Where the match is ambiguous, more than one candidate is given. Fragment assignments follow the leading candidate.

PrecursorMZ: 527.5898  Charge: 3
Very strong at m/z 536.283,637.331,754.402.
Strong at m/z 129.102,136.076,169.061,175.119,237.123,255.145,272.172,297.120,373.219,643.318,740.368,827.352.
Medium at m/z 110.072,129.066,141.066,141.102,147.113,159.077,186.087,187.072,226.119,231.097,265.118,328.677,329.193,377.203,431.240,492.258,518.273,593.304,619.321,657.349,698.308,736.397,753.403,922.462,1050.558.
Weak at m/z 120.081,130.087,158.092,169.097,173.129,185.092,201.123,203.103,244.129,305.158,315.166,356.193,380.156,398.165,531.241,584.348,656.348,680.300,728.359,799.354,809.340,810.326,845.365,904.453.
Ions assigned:
- y1, 175.12
- y2, 272.17
- y3, 373.22
- y4, 536.28
- y5, 637.33
- y6, 736.40
- y8, 922.46
- y9, 1050.56
- b2, 187.07
- b8, 845.37
- y1-17, 158.09
- y2-17, 255.15
- y3-17, 356.19
- y4-18, 518.27
- y5-18, 619.32
- y8-18, 904.45
- b2-18, 169.06
- b3-18, 297.12
- b4-18, 398.17
- b7-18, 698.31
- b8-18, 827.35
- a2, 159.08
- internal-VT-28, 173.13
- internal-GQ, 186.09
- internal-VT, 201.12
- internal-TY-28, 237.12
- internal-DK, 244.13
- internal-TY, 265.12
- internal-KGE, 315.17
- Imm-Y, 136.08
Peptide: EGQTDKGEVTYTPR (confident)
Chemical formula: C66H105N19O26 | Calculated mass: 1579.7478 Da | Precursor mass error: -0.2 ppm | Intensity explained: 60% | Bond coverage: 9 of 13 | Precursor neutral mass: 1579.748 Da

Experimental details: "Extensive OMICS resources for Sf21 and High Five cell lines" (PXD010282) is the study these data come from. Species listed for the study: Spodoptera frugiperda and Trichoplusia ni. Experimental condition: strain: Sf21; material: cells; extract: tryptic peptides, high pH reversed-phase prefractionated; method: MaxQuant Andromeda peak list, HCD FTMS. Digestion: trypsin. Fragments with a clear isotope pattern were recalculated as singly charged ions.